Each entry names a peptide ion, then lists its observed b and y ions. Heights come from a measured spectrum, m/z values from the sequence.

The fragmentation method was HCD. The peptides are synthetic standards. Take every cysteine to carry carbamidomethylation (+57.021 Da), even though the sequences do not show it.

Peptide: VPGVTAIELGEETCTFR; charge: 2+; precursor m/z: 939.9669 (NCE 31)
175.119 (24.5) = y1
197.128 (22.2) = b2
254.150 (100.0) = b3
353.218 (12.2) = b4
423.235 (7.4) = y3
454.266 (6.1) = b5
500.214 (2.7) = y8^2
525.303 (21.6) = b6
583.266 (2.0) = y4
638.387 (16.7) = b7
684.313 (7.0) = y5
763.861 (3.7) = y13^2
767.430 (9.6) = b8
813.356 (11.2) = y6
880.514 (2.7) = b9
890.433 (18.4) = y16^2
937.535 (4.1) = b10
942.399 (13.5) = y7
999.420 (91.1) = y8
1112.504 (53.9) = y9
1195.620 (8.1) = b12
1241.547 (74.7) = y10
1354.631 (51.9) = y11
1425.668 (27.5) = y12
1526.716 (59.2) = y13
1682.805 (6.2) = y15
1779.858 (0.6) = y16

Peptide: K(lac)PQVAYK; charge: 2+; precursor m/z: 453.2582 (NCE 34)
147.113 (100.0) = y1
298.176 (8.4) = b2
310.176 (9.5) = y2
353.200 (12.7) = y6^2
381.213 (11.3) = y3
426.235 (8.3) = b3
480.282 (14.1) = y4
525.303 (6.2) = b4
596.340 (5.6) = b5
608.340 (6.5) = y5
705.393 (37.9) = y6

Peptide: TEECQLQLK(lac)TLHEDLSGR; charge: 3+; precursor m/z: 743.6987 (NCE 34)
175.119 (97.5) = y1
231.098 (100.0) = b2
232.140 (19.2) = y2
319.172 (14.5) = y3
360.140 (28.0) = b3
407.196 (22.3) = y7^2
432.257 (46.9) = y4
514.262 (22.9) = y9^2
547.283 (17.1) = y5
601.790 (13.5) = b9^2
614.320 (33.3) = y10^2
670.862 (30.5) = y11^2
676.326 (47.9) = y6
708.856 (69.3) = b11^2
734.891 (11.3) = y12^2
813.385 (86.9) = y7
841.906 (86.9) = b13^2
955.962 (57.0) = b15^2
1027.517 (49.6) = y9
1227.633 (39.3) = y10
1340.717 (19.9) = y11
1416.704 (58.4) = b11